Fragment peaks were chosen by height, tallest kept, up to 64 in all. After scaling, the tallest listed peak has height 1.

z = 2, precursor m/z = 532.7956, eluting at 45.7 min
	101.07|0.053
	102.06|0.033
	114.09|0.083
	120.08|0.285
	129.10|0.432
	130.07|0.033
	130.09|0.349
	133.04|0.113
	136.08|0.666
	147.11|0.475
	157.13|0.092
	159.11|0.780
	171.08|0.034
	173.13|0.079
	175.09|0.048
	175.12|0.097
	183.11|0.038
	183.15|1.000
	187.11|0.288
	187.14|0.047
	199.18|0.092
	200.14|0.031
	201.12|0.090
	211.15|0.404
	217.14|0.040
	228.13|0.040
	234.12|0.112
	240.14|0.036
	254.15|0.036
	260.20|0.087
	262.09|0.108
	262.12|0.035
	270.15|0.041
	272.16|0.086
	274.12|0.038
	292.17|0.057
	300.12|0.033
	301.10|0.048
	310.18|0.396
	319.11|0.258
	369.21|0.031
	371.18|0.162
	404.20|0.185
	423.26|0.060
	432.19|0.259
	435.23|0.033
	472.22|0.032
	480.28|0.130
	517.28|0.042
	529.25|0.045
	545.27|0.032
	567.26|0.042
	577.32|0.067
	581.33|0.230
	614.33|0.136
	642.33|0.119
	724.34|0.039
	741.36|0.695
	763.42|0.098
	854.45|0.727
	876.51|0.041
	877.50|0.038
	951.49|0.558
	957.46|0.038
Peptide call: LPIC(+57.02)TGLYK - 0.70; alternatively LPLC(+57.02)TGLYK - 0.25
Mass alone cannot separate the I and L versions.
Peak labels for the first candidate:
a2: 183.15
y7: 854.45
y6: 741.36
immonium Y: 136.08
y8: 951.49
y1: 147.11
y1-H2O: 129.10
b2: 211.15
y2: 310.18
y1-NH3: 130.09
int IC(+57.02)TG: 432.19
int C(+57.02)TG: 319.11
y5: 581.33
int PIC(+57.02): 371.18
a6: 614.33
y4: 480.28
b6: 642.33
immonium C(cam): 133.04
int C(+57.02)T: 262.09
int TGL: 272.16
y3: 423.26
y2-H2O: 292.17
int C(+57.02)TG-H2O: 301.10
int PIC(+57.02)TG: 529.25
y6-NH3: 724.34
int IC(+57.02): 274.12
int TGL-H2O: 254.15
int TGLY: 435.23

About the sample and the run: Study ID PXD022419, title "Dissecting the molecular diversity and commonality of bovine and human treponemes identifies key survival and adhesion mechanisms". The sample: organism: Treponema sp. T19; material: cell pellet. Proteins were cut into peptides with trypsin. Instrument for these spectra: Q Exactive.